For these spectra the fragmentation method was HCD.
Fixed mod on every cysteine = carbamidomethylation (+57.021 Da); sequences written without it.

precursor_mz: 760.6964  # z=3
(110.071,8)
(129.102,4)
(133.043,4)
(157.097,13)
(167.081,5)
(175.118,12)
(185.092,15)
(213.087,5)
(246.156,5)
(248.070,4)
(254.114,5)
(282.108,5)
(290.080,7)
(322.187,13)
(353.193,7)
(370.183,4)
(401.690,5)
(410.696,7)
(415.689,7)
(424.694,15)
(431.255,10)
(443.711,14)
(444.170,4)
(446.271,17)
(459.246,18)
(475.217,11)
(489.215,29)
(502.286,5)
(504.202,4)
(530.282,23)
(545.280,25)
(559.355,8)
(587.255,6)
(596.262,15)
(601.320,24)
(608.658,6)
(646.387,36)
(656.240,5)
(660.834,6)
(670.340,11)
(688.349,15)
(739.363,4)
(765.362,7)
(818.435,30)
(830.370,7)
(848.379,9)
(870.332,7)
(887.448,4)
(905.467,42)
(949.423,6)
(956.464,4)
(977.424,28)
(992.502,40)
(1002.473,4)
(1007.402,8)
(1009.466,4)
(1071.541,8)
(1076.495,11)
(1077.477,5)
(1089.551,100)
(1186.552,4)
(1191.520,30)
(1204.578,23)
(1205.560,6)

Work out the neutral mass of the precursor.
2279.067 Da, i.e. (m/z − 1.00728) × 3.

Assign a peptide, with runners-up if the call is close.
- ALHHAASCEVDPSSGDSISLAR (high)

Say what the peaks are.
110.071	immonium H
133.043	immonium C(cam)
157.097	internal-PS-CO
167.081	internal-PS-H2O
175.118	y1
185.092	internal-PS
213.087	internal-DP
246.156	y2
248.070	internal-SC
290.080	internal-CE
322.187	b3
415.689	b8-H2O++
424.694	b8++
444.170	internal-PSSGD
446.271	y4
459.246	b4
489.215	b9++
502.286	a5
530.282	b5
545.280	y11++
559.355	y5
587.255	b11-H2O++
596.262	b11++
601.320	b6
646.387	y6
670.340	b7-H2O
688.349	b7
818.435	y8
830.370	b8-H2O
848.379	b8
887.448	y9-H2O
905.467	y9
949.423	a9
977.424	b9
992.502	y10
1071.541	y11-H2O
1076.495	b10
1089.551	y11
1191.520	b11
1204.578	y12

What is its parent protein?
Calmodulin-regulated spectrin-associated protein 1 (CAMSAP1, Q5T5Y3), residues 476 to 497.

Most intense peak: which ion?
The ion observed at m/z 1089.551 is y11. It represents the last 11 residues (PSSGDSISLAR), charge 1+.

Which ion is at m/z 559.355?
Peak at m/z 559.355, assigned y5: the last 5 residues (ISLAR), charge 1+.